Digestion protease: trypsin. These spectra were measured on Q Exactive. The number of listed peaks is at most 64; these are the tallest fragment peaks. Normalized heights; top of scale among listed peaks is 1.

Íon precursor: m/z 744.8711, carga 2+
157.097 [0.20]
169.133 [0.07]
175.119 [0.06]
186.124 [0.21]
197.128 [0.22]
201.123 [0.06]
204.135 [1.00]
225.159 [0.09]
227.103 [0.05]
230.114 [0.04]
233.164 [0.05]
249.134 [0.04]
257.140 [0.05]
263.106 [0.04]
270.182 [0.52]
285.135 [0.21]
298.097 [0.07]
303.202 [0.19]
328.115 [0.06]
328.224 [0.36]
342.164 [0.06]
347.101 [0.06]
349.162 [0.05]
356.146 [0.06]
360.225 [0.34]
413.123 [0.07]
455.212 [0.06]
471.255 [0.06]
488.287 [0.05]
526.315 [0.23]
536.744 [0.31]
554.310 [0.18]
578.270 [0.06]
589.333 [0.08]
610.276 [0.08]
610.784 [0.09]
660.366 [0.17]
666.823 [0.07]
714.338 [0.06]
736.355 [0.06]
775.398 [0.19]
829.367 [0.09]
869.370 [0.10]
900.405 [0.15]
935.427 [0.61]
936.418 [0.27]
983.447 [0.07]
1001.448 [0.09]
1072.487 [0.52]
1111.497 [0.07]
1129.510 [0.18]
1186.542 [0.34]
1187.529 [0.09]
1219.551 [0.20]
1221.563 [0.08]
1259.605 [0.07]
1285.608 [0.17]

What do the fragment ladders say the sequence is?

Neutral precursor mass: 1487.728 Da, from m/z 744.8711 at charge 2+.

The y ladder begins at 19.018 (water plus a proton) and is read from the C-terminus:
y2 204.135: +185.117 = possibly G + K
y3 303.202: +99.067 = V
y4 360.225: +57.023 = G
y5 488.287: +128.062 = Q
y6 589.333: +101.046 = T
y7 660.366: +71.033 = A
y8 775.398: +115.032 = D
y9 935.427: +160.029 = C(+57.02)
y10 1072.487: +137.060 = H
y11 1219.551: +147.064 = F
From the final y ion to the whole peptide (MH+): 269.18 = possibly L/I + R

b fragments, read from the N-terminus, starting with one proton (1.007):
b? 157.097: +156.090 = possibly R, or G + V
b? 270.182: +113.085 = L/I
b? 554.310: +284.128 = possibly F + H
b? 714.338: +160.028 = C(+57.02)
b? 829.367: +115.029 = D
b? 900.405: +71.038 = A
b? 1001.448: +101.043 = T
b? 1129.510: +128.062 = Q
b? 1186.542: +57.032 = G
b? 1285.608: +99.066 = V
The last b ion falls 185.12 short of MH+ minus water, which corresponds to possibly G + K

Sequence with mass gaps: <gap 156.090>LFHC[Carbamidomethyl]DATQGV<gap 185.117>. Each L may be isoleucine.

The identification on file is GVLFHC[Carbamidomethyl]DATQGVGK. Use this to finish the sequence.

GV accounts for the 156.090 gap (calc. 156.090).
GK accounts for the 185.117 gap (calc. 185.116).
Total: 1487.719 Da calculated, 1487.728 Da from the precursor.

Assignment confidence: secure, 99%
Peak annotations:
- b2, 157.097
- y2-H2O, 186.124
- y2, 204.135
- int. TQ, 230.114
- int. FH-CO, 257.140
- b3, 270.182
- int. FH, 285.135
- int. HC[Carbamidomethyl], 298.097
- y3, 303.202
- int. C[Carbamidomethyl]DA, 347.101
- y4, 360.225
- int. HC[Carbamidomethyl]D, 413.123
- y5-NH3, 471.255
- y5, 488.287
- a5, 526.315
- y10 2+, 536.744
- b5, 554.310
- y6, 589.333
- y11 2+, 610.276
- y7, 660.366
- y12 2+, 666.823
- b6, 714.338
- p-NH3 2+, 736.355
- y8, 775.398
- b7, 829.367
- b8, 900.405
- y9, 935.427
- b9-H2O, 983.447
- b9, 1001.448
- y10, 1072.487
- b10-H2O, 1111.497
- b10, 1129.510
- b11, 1186.542
- y11, 1219.551
- b12, 1285.608